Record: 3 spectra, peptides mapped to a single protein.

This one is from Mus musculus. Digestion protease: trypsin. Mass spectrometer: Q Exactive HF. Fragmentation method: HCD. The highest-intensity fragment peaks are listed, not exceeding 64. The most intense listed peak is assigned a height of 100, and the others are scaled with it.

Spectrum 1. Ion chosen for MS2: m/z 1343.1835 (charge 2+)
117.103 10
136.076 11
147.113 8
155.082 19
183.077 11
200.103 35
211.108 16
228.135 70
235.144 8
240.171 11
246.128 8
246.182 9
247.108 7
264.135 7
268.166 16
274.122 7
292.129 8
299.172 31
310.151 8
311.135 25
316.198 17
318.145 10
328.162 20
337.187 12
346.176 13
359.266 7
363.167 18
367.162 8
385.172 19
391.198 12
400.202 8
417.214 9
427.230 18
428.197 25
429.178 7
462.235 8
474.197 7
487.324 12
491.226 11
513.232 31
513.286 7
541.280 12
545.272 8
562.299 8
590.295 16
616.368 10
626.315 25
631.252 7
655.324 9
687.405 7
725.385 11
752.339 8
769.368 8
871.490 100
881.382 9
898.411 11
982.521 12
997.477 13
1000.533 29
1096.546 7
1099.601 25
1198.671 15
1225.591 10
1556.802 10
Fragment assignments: y8 = 871.49 | b2 = 228.14 | int QA = 200.10 | int PSAEQ = 513.23 | b3 = 299.17 | y9 = 1000.53 | int PGIC[+57.0215] = 428.20 | y10 = 1099.60 | int PSAEQI = 626.32 | int QAQ = 328.16 | int EPSA = 385.17 | int PG = 155.08 | b4 = 427.23 | int AQY = 363.17 | b5 = 590.30 | int PGI = 268.17 | b2-NH3 = 211.11 | y11 = 1198.67 | int PGIC[+57.0215]I = 541.28 | y9-H2O = 982.52 | y4 = 487.32 | immonium Y = 136.08 | int QAQY = 491.23 | int YPG = 318.15 | y5 = 616.37 | int PGIC[+57.0215]IN = 655.32 | y2 = 246.18 | int QY = 292.13 | int IC[+57.0215]-CO = 246.13 | y1 = 147.11 | a5 = 562.30 | int QY-CO = 264.14 | y3 = 359.27 | y6 = 687.41 | int IC[+57.0215] = 274.12
Leading candidate: VQAQYPGIC[+57.0215]INNEVVEPSAEQIVK
Posterior probability: 0.99

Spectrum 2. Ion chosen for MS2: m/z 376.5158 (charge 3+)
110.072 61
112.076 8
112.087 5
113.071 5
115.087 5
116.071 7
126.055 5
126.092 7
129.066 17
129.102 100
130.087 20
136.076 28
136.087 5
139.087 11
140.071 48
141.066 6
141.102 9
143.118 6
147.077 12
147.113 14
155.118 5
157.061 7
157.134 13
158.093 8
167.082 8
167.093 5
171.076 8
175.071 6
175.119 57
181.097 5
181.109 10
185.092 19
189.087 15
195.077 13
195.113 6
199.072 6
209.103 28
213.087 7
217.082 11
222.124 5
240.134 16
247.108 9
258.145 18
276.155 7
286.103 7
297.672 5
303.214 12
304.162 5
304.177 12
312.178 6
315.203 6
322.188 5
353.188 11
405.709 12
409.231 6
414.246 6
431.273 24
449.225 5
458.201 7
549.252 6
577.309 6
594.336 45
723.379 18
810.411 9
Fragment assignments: y1 = 175.12 | y4 = 594.34 | immonium Y = 136.08 | y3 = 431.27 | y5 = 723.38 | y2 = 303.21 | y6^2+ = 405.71 | y5-H2O^2+ = 353.19 | y6 = 810.41 | y1-NH3 = 158.09 | b2-H2O = 213.09 | y4-NH3 = 577.31 | y3-NH3 = 414.25 | y4^2+ = 297.67 | y7^2+ = 449.23 | immonium R-NH3 = 112.09
Leading candidate: ETSSEYQKR
Posterior probability: 0.99

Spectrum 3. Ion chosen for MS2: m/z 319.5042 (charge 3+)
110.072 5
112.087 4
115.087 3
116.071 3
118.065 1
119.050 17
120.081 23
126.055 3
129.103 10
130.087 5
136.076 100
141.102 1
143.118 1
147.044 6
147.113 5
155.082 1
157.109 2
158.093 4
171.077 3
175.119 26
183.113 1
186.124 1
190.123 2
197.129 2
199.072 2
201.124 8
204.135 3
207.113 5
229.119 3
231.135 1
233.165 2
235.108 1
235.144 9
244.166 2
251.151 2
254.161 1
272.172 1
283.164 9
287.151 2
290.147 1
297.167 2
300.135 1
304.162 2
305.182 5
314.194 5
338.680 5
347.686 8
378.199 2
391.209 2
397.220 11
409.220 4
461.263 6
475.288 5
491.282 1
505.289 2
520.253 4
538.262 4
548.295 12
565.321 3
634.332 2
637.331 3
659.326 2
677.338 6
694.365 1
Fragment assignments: immonium Y = 136.08 | y1 = 175.12 | immonium F = 120.08 | y4-NH3 = 548.30 | y6^2+ = 397.22 | a2 = 235.14 | y4^2+ = 283.16 | y5^2+ = 347.69 | int VE-CO = 201.12 | y5-NH3 = 677.34 | y3-NH3 = 461.26 | y5-H2O^2+ = 338.68 | y2-NH3 = 314.19 | int SF-CO = 207.11 | immonium R-NH3 = 112.09 | y1-NH3 = 158.09 | int ESFR = 520.25 | y4 = 565.32 | int VE = 229.12 | y1-H2O = 157.11 | int SFR = 391.21 | int SF = 235.11 | y3-NH3^2+ = 231.14 | y5 = 694.37
Leading candidate: YVESFRR
Posterior probability: 0.99

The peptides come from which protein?
Histamine N-methyltransferase (Hnmt, Q91VF2).

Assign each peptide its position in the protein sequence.
YVESFRR (15-21), VQAQYPGICINNEVVEPSAEQIVK (74-97), ETSSEYQKR (118-126).

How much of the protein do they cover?
Residue count: 40 covered of 295 total (14%).